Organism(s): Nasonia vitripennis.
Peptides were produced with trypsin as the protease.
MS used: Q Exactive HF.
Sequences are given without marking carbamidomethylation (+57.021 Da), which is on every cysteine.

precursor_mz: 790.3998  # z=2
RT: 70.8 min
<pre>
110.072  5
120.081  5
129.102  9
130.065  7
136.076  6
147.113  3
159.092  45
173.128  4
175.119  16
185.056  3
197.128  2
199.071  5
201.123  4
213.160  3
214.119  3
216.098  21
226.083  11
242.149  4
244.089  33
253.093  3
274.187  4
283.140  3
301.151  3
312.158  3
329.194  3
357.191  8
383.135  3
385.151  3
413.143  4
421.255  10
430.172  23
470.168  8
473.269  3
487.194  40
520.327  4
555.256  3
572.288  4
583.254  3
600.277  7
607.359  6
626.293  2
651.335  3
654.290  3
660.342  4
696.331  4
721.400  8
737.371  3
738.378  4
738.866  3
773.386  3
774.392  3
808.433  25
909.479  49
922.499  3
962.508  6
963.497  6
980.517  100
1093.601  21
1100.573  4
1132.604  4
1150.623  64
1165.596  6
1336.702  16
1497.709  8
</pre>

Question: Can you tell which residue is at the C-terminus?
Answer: R (arginine).

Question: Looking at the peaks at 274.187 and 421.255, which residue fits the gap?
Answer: Delta = 147.068; match: phenylalanine (F) (residue mass 147.068).

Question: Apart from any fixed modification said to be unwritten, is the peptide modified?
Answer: No, nothing to report.

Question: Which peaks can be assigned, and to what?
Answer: 120.08 -> immonium F; 159.09 -> immonium W; 175.12 -> y1; 216.10 -> a2; 226.08 -> b2-H2O; 242.15 -> internal GIA; 274.19 -> y2; 283.14 -> internal NSV-H2O; 301.15 -> internal NSV; 357.19 -> internal WGI; 413.14 -> b3-NH3; 421.26 -> y3; 430.17 -> b3; 470.17 -> b4-NH3; 487.19 -> b4; 520.33 -> y4; 583.25 -> b5-NH3; 600.28 -> b5; 607.36 -> y5; 654.29 -> b6-NH3; 660.34 -> y12-NH3²⁺; 721.40 -> y6; 808.43 -> y7; 909.48 -> y8; 962.51 -> y9-H2O; 963.50 -> y9-NH3; 980.52 -> y9; 1093.60 -> y10; 1132.60 -> y11-H2O; 1150.62 -> y11; 1336.70 -> y12

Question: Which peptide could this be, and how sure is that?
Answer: {"NEWGIATSNSVFVR": 0.99}

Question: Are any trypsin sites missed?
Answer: No missed cleavages.